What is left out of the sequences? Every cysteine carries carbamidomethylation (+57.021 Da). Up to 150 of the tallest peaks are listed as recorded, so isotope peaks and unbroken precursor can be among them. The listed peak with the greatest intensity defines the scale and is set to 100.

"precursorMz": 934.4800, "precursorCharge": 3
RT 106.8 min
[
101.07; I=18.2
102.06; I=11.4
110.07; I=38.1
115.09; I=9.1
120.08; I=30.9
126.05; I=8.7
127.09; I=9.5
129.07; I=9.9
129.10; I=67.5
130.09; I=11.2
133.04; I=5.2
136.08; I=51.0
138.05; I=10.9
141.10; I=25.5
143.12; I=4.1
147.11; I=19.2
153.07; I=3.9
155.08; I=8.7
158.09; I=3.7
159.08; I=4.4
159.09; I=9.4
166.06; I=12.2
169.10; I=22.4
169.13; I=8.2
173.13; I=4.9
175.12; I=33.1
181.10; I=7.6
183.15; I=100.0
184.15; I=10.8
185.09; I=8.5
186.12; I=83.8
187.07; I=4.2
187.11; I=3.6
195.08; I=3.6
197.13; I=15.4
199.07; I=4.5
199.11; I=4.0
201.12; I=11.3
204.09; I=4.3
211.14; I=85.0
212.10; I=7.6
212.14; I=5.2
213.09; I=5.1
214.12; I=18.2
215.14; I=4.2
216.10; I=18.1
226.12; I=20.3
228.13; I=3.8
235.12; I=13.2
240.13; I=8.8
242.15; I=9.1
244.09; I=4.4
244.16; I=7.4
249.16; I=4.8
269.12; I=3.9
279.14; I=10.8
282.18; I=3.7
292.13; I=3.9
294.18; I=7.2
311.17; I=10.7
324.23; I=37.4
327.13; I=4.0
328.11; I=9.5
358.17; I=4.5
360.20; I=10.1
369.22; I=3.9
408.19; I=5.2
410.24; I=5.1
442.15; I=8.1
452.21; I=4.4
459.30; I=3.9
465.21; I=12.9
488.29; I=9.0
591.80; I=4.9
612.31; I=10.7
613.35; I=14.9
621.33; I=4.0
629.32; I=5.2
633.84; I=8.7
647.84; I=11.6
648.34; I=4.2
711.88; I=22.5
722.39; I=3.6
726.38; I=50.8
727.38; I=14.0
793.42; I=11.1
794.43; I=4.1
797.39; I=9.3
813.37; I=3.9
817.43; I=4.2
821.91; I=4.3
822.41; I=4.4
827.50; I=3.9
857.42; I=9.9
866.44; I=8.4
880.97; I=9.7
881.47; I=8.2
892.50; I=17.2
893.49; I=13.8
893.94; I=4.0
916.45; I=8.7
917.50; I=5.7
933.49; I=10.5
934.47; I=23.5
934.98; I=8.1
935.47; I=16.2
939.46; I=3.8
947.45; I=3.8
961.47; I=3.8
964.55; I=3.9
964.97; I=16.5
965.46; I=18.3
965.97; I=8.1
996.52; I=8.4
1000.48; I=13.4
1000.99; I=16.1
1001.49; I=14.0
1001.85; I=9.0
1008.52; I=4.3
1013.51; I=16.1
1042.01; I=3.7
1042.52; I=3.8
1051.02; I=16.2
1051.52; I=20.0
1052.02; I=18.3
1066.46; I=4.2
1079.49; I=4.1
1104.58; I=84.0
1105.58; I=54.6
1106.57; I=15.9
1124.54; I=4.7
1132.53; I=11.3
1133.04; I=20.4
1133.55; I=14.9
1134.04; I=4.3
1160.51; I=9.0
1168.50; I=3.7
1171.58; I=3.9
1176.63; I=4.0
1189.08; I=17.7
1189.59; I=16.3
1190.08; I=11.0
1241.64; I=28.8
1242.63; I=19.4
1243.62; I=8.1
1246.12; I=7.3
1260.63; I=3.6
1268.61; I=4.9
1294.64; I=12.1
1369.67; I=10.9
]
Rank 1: NVPILYTASQACLQHPDVAAYKANR as its M+1 isotope
Confidence: 90%
PTMs: only the fixed ones
Chemical formula: C123H194N36O37S
Share of listed intensity explained: 38%
From protein: Catenin alpha-1 (CTNNA1, P35221)
Protein positions: 217-241
Protein's organism: Homo sapiens
Neutral mass: 2800.418 Da (M+1 peak)
Assignments:
| m/z | ion |
|---|---|
| 101.07 | immonium Q |
| 110.07 | immonium H |
| 133.04 | immonium C(cam) |
| 136.08 | immonium Y |
| 158.09 | y1-NH3 |
| 175.12 | y1 |
| 186.12 | a2 |
| 214.12 | b2 |
| 242.15 | int(VAA) |
| 311.17 | b3 |
| 324.23 | int(PIL) |
| 358.17 | int(ASQA) |
| 360.20 | y3 |
| 488.29 | y4 |
| 612.31 | y11-H2O++ |
| 621.33 | y11++ |
| 722.39 | y6 |
| 793.42 | y7 |
| 794.43 | y7 iso1 |
| 821.91 | y14++ |
| 822.41 | y14++ iso1 |
| 857.42 | y15++ |
| 892.50 | y8 |
| 964.97 | y17++ |
| 1000.48 | y18++ |
| 1042.01 | y19-H2O++ |
| 1051.02 | y19++ |
| 1051.52 | y19++ iso1 |
| 1052.02 | y19++ iso2 |
| 1104.58 | y10 |
| 1105.58 | y10 iso1 |
| 1132.53 | y20++ |
| 1133.04 | y20++ iso1 |
| 1133.55 | y20++ iso2 |
| 1189.08 | y21++ |
| 1189.59 | y21++ iso1 |
| 1190.08 | y21++ iso2 |
| 1241.64 | y11 |
| 1369.67 | y12 |

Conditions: The specimen is from Homo sapiens. Recorded for this sample: strain: ZR-75-1; material: cultured breast cancer cells; health: breast carcinoma cell line; method: label-free LC-MS/MS, Q Exactive. Proteins were digested with trypsin. Fragmented using HCD.